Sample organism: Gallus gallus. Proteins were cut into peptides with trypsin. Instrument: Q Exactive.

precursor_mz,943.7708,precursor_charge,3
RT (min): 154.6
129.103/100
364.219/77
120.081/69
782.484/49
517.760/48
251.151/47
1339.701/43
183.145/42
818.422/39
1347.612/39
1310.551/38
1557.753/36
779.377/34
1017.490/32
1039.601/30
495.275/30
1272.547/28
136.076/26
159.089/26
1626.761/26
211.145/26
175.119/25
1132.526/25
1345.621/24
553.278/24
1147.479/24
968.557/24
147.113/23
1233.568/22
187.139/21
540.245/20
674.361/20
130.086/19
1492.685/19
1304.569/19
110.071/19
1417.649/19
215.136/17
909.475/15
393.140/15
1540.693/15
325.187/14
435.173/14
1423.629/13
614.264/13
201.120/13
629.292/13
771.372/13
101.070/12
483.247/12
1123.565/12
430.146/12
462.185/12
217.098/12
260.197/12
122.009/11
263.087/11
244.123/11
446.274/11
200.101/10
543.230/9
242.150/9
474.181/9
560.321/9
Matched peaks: 129.10 y1-H2O, 120.08 imm F, 517.76 b9-H2O^2, 251.15 b2, 818.42 b7, 1347.61 y11, 1557.75 y13, 779.38 y13^2, 1017.49 y8, 495.28 b4, 1272.55 b11, 159.09 imm W, 211.15 internal PL, 1132.53 y9, 553.28 b10-H2O^2, 147.11 y1, 1233.57 y10, 674.36 y5, 130.09 y1-NH3, 110.07 imm H, 325.19 internal PLN, 629.29 internal PPEFSA, 483.25 b8^2, 1123.57 b10, 260.20 y2, 446.27 y3, 474.18 internal C[Methylthio]PLN, 560.32 y4
Best match: IHIMPPEFSAC[Methylthio]PLNTDEDVNNWLK (99%)
PTMs: methylthio (MMTS) blocking on C11 | Elemental formula: C125H189N31O38S3 | Theoretical neutral mass: 2828.2972 Da | Precursor error: -2.3 ppm | Explained intensity: 51% | Cleavages seen: 15 of 23 | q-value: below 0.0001 | From protein: C11orf54 homolog (C11orf54, A0A8V0Y7M7) | Protein's organism: Gallus gallus | Neutral mass: 2828.291 Da | Order not shown by the fragments: I1-H2, I3-M4, P5-E7, S9-A10, P12-L13, E17-V19